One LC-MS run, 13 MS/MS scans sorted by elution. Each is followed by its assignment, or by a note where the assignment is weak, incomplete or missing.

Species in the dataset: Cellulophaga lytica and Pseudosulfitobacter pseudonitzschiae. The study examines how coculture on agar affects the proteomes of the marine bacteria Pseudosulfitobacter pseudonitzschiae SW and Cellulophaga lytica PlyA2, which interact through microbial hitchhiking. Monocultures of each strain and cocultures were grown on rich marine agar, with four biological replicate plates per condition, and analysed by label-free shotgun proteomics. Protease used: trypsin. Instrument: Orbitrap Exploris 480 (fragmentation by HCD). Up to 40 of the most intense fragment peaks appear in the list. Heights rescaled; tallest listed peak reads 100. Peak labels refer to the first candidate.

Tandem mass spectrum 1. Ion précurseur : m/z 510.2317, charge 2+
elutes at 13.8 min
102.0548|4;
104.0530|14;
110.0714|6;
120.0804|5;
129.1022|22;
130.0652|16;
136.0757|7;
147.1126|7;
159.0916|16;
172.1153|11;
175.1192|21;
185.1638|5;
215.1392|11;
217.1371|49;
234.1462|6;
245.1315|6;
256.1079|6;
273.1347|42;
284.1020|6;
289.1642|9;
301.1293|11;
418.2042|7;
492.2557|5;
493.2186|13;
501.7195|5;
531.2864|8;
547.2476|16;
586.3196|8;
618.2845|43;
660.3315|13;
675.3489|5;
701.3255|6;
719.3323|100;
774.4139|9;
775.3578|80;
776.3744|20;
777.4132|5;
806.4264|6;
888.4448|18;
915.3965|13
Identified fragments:
  175.1192 y1 +R
  289.1642 y2 +N
  418.2042 y3 +E
  547.2476 y4 +E
  618.2845 y5 +A
  719.3323 y6 +T
  301.1293 b2 +NW
  701.3255 y6-H2O
  284.1020 b2-NH3
  273.1347 a2
  501.7195 precursor-NH3++
  102.0548 imm. E
  159.0916 imm. W
Putative peptide: NWTAEENR
Confidence: firm, 99%
Theoretical neutral mass: 1018.4468 Da; Protein match: Acyl-(Acyl-carrier-protein) desaturase (Celly_1131, F0RFL1); Location: 108-115; Measured neutral mass: 1018.449 Da; Order not shown by the fragments: N1-W2

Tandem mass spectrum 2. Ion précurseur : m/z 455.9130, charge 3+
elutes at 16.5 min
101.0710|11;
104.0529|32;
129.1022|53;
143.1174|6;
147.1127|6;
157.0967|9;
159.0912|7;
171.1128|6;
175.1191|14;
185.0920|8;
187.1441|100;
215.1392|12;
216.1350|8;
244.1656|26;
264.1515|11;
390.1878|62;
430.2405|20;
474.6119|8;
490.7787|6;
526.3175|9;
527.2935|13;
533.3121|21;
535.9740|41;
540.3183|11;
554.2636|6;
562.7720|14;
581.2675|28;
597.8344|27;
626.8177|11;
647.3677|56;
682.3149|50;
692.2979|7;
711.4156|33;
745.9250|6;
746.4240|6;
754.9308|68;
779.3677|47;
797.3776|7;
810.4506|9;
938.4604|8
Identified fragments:
  147.1127 y1 +K
  938.4604 y8
  562.7720 y9++ +W
  626.8177 y10++ +K
  129.1022 y1-H2O
  554.2636 y9-NH3++
  101.0710 imm. Q
  159.0912 imm. W
Putative peptide: IKWSQEKDGFK
Confidence: good, 90%
Theoretical neutral mass: 1364.7089 Da; Protein match: alpha-L-fucosidase (Celly_0442, F0R9F5); Location: 486-496; Measured neutral mass: 1364.717 Da; Order not shown by the fragments: S4-F10

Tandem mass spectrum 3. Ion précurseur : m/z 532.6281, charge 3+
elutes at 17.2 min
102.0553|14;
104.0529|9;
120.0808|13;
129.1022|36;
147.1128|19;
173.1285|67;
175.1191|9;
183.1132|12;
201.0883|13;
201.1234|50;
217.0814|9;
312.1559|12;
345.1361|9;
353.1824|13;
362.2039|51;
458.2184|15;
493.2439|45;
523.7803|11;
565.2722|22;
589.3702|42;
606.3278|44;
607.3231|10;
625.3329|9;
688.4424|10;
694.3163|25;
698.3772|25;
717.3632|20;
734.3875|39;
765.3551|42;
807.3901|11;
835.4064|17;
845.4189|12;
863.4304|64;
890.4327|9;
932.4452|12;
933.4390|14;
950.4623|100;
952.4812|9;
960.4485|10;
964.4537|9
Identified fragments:
  147.1128 y1 +K
  589.3702 y5
  688.4424 y6 +V
  698.3772 y12++
  201.1234 b2 +TV
  807.3901 b7
  129.1022 y1-H2O
  183.1132 b2-H2O
  890.4327 b8-H2O
  173.1285 a2
  102.0553 imm. E
  120.0808 imm. F
Putative peptide: TVKESFDTVTNKVK
Confidence: good, 90%
Theoretical neutral mass: 1594.8566 Da; Protein match: Phage shock protein C, PspC (Celly_2502, F0RI38); Location: 184-197; Measured neutral mass: 1594.862 Da; Order not shown by the fragments: T1-V2, K3-D7, T10-V13

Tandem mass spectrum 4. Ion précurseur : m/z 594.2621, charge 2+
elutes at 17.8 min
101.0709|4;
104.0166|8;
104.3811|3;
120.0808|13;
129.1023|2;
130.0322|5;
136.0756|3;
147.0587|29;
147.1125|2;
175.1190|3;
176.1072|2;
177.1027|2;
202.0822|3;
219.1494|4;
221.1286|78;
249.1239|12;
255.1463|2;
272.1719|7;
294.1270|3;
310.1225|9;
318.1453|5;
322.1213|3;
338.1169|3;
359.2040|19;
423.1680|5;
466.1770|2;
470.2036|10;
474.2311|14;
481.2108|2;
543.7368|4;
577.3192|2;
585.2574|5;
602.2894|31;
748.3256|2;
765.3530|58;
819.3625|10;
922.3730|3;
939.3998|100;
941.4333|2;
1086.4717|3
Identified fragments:
  175.1190 y1 +R
  272.1719 y2 +P
  359.2040 y3 +S
  474.2311 y4 +D
  602.2894 y5 +Q
  765.3530 y6 +Y
  939.3998 y7 +C[+71.0371]
  470.2036 y7++
  1086.4717 y8 +F
  543.7368 y8++
  249.1239 b2 +TF
  423.1680 b3 +C[+71.0371]
  255.1463 y2-NH3
  748.3256 y6-NH3
  922.3730 y7-NH3
  221.1286 a2
  585.2574 precursor-H2O++
  294.1270 int FC[+71.0371]-CO
  310.1225 int C[+71.0371]Y-CO
  322.1213 int FC[+71.0371]
  338.1169 int C[+71.0371]Y
  466.1770 int C[+71.0371]YQ
  101.0709 imm. Q
  120.0808 imm. F
  136.0756 imm. Y
Putative peptide: TFC[+71.0371]YQDSPR
Confidence: good, 90%
Protein match: succinate dehydrogenase (Celly_1407, F0RHX0); Location: 62-70; Measured neutral mass: 1186.510 Da

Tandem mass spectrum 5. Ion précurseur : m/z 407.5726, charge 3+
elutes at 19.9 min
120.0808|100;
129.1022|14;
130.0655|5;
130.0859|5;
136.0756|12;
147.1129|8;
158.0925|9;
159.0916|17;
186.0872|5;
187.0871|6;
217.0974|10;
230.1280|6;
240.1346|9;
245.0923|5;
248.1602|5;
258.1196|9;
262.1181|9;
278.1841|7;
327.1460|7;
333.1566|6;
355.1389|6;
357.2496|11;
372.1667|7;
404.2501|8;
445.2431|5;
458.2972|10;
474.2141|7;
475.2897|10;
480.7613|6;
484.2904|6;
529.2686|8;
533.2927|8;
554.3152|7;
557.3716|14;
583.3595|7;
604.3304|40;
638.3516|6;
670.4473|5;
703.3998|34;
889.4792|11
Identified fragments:
  147.1129 y1 +K
  248.1602 y2 +T
  475.2897 y5 +GGL
  638.3516 y6 +Y
  554.3152 y10++
  484.2904 b4
  583.3595 b5 +V
  129.1022 y1-H2O
  130.0859 y1-NH3
  136.0756 imm. Y
Putative peptide: LDRVVYGGLTK
Confidence: good, 90%
Theoretical neutral mass: 1219.6925 Da; Protein match: RNA-binding S4 domain protein (Celly_0830, F0RCX5); Location: 243-253; Measured neutral mass: 1219.696 Da; Order not shown by the fragments: D2-V4, G7-L9
Apparently also in the isolation window: FNAWVAEKEK (3+), giving b2 262.1181, b3 333.1566, y3 404.2501, y4 533.2927, y5 604.3304, y6 703.3998, y7 889.4792

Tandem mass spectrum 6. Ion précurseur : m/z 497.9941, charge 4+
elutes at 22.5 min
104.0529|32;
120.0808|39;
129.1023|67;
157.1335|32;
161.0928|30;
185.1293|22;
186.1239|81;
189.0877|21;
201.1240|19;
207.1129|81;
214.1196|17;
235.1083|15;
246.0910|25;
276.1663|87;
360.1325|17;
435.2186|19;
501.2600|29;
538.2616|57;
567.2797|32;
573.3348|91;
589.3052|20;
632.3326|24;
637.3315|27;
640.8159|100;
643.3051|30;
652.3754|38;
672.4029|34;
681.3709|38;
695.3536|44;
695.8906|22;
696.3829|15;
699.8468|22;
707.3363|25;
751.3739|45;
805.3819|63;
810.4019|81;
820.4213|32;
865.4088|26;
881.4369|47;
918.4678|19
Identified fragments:
  276.1663 y2 +TR
  643.3051 y12++
  699.8468 y13++ +I
  235.1083 b2 +SF
  207.1129 a2
  104.0529 imm. M
  120.0808 imm. F
Putative peptide: SFEVQIGPDKGHTAMDTR
Confidence: tentative, 60%
Measured neutral mass: 1987.947 Da
Apparently also in the isolation window: MNNVFDTR (2+), giving b2 246.0910, b3 360.1325, y4 538.2616, y5 637.3315, y6 751.3739

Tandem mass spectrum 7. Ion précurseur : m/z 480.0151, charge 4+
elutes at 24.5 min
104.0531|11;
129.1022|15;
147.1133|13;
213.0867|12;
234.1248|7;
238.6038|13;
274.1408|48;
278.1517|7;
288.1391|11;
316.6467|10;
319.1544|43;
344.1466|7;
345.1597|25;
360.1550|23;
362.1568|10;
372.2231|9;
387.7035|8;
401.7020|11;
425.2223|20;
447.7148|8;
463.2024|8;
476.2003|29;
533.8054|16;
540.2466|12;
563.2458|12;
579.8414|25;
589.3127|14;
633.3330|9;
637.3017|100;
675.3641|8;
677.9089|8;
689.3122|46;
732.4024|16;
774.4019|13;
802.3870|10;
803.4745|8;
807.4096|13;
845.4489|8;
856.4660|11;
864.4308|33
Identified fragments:
  147.1133 y1 +K
  675.3641 y6
  803.4745 y7 +K
  579.8414 y10++ +IEI
  677.9089 y12++ +PV
  563.2458 b5
  129.1022 y1-H2O
Putative peptide: VEYGNPVIEIKVDKEGK
Confidence: good, 90%
Theoretical neutral mass: 1916.0255 Da; Protein match: Chaperone protein HtpG (Celly_0492, F0R9Z8); Location: 54-70; Measured neutral mass: 1916.031 Da; Order not shown by the fragments: V1-N5, P6-V7, I8-I10, V12-G16
Apparently also in the isolation window: SHHNVGGLPDFMK (3+), giving y2 278.1517, b3 362.1568, y3 425.2223, b4 476.2003, y4 540.2466, y5 637.3017, b7 689.3122, y7 807.4096, y8 864.4308

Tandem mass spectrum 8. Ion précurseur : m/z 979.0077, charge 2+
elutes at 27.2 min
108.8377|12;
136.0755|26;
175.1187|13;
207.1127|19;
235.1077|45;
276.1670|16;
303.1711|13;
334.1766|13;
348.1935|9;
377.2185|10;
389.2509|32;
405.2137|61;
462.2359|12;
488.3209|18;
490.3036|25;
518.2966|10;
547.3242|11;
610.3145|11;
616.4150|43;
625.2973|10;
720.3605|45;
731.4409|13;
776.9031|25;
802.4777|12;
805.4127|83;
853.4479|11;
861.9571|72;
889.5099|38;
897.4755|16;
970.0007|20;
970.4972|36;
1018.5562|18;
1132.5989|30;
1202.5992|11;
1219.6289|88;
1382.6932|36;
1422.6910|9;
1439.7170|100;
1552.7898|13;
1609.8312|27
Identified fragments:
  175.1187 y1 +R
  276.1670 y2 +T
  389.2509 y3 +I
  488.3209 y4 +V
  616.4150 y5 +K
  731.4409 y6 +D
  802.4777 y7 +A
  889.5099 y8 +S
  1018.5562 y9 +E
  1132.5989 y10 +N
  1219.6289 y11 +S
  610.3145 y11++
  1382.6932 y12 +Y
  1439.7170 y13 +G
  720.3605 y13++
  1552.7898 y14 +L
  776.9031 y14++
  1609.8312 y15 +G
  805.4127 y15++
  861.9571 y16++ +I
  897.4755 y17++ +A
  235.1077 b2 +YA
  348.1935 b3 +I
  405.2137 b4 +G
  518.2966 b5 +L
  1202.5992 y11-NH3
  1422.6910 y13-NH3
  853.4479 y16-NH3++
  207.1127 a2
  377.2185 a4
  490.3036 a5
  970.0007 precursor-H2O++
  970.4972 precursor-NH3++
  334.1766 int LGY
  136.0755 imm. Y
Putative peptide: YAIGLGYSNESADKVITR
Confidence: firm, 99%
Theoretical neutral mass: 1955.9953 Da; Protein match: Co-chaperone DjlA N-terminal domain-containing protein (Celly_1748, F0RBF0); Location: 103-120; Measured neutral mass: 1956.001 Da; Order not shown by the fragments: none

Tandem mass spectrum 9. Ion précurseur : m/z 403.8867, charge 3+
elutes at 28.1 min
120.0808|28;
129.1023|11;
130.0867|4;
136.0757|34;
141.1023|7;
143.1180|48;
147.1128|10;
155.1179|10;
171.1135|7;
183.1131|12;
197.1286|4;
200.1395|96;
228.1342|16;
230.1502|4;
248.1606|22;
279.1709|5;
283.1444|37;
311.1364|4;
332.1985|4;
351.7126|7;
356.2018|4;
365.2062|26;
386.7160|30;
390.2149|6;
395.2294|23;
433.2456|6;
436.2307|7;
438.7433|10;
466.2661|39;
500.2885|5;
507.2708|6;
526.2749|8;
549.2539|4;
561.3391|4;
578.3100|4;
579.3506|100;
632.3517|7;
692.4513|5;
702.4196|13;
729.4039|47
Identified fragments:
  147.1128 y1 +K
  390.2149 y3 +WG
  632.3517 y5 +NK
  729.4039 y6 +P
  365.2062 y6++
  438.7433 y7++ +F
  171.1135 b2 +GL
  129.1023 y1-H2O
  130.0867 y1-NH3
  143.1180 a2
  526.2749 int PNKW
  120.0808 imm. F
  136.0757 imm. Y
Putative peptide: GLYFPNKWGK
Confidence: firm, 99%
Theoretical neutral mass: 1208.6342 Da; Protein match: LmbE family protein (Celly_3156, F0RE18); Location: 761-770; Measured neutral mass: 1208.638 Da; Order not shown by the fragments: G1-L2, N6-K7, W8-G9

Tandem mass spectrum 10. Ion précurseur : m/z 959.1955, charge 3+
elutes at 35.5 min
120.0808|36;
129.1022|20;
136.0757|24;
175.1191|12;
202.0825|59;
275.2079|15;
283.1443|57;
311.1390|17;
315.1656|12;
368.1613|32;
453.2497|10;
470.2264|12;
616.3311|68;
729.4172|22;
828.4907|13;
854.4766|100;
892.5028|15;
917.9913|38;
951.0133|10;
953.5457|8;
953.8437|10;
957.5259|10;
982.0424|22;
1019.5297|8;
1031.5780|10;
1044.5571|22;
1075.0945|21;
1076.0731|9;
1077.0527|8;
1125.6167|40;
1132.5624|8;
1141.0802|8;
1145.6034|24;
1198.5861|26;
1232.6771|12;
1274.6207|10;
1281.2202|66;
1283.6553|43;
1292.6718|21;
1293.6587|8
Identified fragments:
  175.1191 y1 +R
  892.5028 y7
  917.9913 y15++
  982.0424 y16++ +K
  1031.5780 y17++ +V
  1075.0945 y18++ +S
  1125.6167 y19++ +T
  1232.6771 y21++ +TI
  1281.2202 y22++ +P
  854.4766 y22+++
  202.0825 b2 +SN
  315.1656 b3 +I
  136.0757 imm. Y
Putative peptide: SNIPTITSVKPYTPLELEGRDLYIR
Confidence: good, 90%
Theoretical neutral mass: 2874.5491 Da; Protein match: cytochrome-c oxidase (Celly_2050, F0RE97); Location: 522-546; Measured neutral mass: 2874.565 Da; Order not shown by the fragments: S1-N2, T5-I6, P11-E18, G19-I24

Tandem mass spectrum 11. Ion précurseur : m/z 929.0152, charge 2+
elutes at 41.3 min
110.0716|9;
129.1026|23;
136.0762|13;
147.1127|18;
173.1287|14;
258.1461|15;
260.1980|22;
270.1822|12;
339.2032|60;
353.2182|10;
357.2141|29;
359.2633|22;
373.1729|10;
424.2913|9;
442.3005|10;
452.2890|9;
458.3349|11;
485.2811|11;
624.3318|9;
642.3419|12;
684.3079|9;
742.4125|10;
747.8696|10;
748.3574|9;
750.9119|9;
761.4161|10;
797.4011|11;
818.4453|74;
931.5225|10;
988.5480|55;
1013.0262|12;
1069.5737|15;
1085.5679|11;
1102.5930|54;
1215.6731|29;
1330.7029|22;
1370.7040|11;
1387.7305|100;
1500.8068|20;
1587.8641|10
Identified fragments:
  147.1127 y1 +K
  260.1980 y2 +L
  359.2633 y3 +V
  458.3349 y4 +V
  761.4161 y6 +C[+71.0371]E
  818.4453 y7 +G
  931.5225 y8 +I
  988.5480 y9 +G
  1102.5930 y10 +N
  1215.6731 y11 +L
  1330.7029 y12 +D
  1387.7305 y13 +G
  1500.8068 y14 +I
  750.9119 y14++
  1587.8641 y15 +S
  270.1822 b3 +VGI
  357.2141 b4 +S
  642.3419 b7 +IGD
  1085.5679 y10-NH3
  1370.7040 y13-NH3
  339.2032 b4-H2O
  452.2890 b5-H2O
  624.3318 b7-H2O
  129.1026 a2
  258.1461 int GIS
  373.1729 int SIGD
Putative peptide: VGISIGDLNGIGC[+71.0371]EVVLK
Confidence: good, 90%
Protein match: 4-hydroxythreonine-4-phosphate dehydrogenase (Celly_1271, F0RGS0); Location: 9-26; Measured neutral mass: 1856.016 Da

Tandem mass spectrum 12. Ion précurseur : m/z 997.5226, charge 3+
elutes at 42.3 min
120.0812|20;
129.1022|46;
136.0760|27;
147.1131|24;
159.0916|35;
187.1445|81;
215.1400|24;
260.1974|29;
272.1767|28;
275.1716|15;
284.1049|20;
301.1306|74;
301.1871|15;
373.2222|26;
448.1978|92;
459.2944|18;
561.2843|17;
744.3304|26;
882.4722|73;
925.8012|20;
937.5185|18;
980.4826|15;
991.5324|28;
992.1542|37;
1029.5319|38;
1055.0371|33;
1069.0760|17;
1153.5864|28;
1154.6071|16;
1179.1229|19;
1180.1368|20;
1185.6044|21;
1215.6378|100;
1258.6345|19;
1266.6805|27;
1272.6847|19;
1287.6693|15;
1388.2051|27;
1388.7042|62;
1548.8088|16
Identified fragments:
  147.1131 y1 +K
  275.1716 y2 +Q
  459.2944 y4 +LA
  882.4722 y7 +PYY
  1153.5864 y10 +GVD
  1266.6805 y11 +I
  1029.5319 y19++
  1215.6378 y22++ +PFK
  301.1306 b2 +WN
  448.1978 b3 +F
  561.2843 b4 +L
  1055.0371 b19++
  129.1022 y1-H2O
  980.4826 y8-NH3
  284.1049 b2-NH3
  373.2222 int PFK
  120.0812 imm. F
  136.0760 imm. Y
  159.0916 imm. W
Putative peptide: WNFLPFKPGLVGGHC[+71.0371]IGVDPYYLAQK
Confidence: good, 90%
Protein match: Nucleotide sugar dehydrogenase (Celly_2638, F0R9W0); Location: 250-275; Measured neutral mass: 2989.546 Da

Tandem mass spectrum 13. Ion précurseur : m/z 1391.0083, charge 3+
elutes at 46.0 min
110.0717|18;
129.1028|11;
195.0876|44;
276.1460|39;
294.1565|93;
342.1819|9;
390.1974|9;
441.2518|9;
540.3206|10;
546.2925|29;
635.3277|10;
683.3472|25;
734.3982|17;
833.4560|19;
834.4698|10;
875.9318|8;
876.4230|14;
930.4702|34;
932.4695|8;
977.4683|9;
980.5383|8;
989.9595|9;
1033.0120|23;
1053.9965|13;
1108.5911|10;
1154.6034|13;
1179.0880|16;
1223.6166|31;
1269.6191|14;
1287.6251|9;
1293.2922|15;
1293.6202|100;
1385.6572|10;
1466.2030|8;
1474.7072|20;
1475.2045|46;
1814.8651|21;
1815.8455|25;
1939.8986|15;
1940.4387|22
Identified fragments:
  390.1974 y4
  546.2925 y6 +GV
  683.3472 y7 +H
  342.1819 y7++
  1154.6034 y11
  1269.6191 y12 +D
  1814.8651 y17
  1474.7072 y27++
  1293.2922 y35+++
  195.0876 b2 +HG
  294.1565 b3 +V
  635.3277 b6 +PPF
  734.3982 b7 +V
  833.4560 b8 +V
  980.5383 b9 +F
  1108.5911 b10 +Q
  1223.6166 b11 +D
  875.9318 b16++
  1179.0880 b21++
  129.1028 y1-H2O
  1466.2030 y27-NH3++
  276.1460 b3-H2O
  441.2518 int VPPF
  540.3206 int PPFVV
  110.0717 imm. H
  1475.2045 y27++ 13C
Putative peptide: HGVPPFVVFQDPSIDDMALKYPTSMEDMLNIHGVGEGK
Confidence: good, 90%
Theoretical neutral mass: 4169.9901 Da; Protein match: DNA helicase RecQ (Celly_0030, F0RFC3); Location: 557-594; Measured neutral mass: 4170.003 Da; Order not shown by the fragments: H1-G2, P4-F6, P12-D16, M17-Y21, P22-E26, M28-I31, G33-V34, G35-K38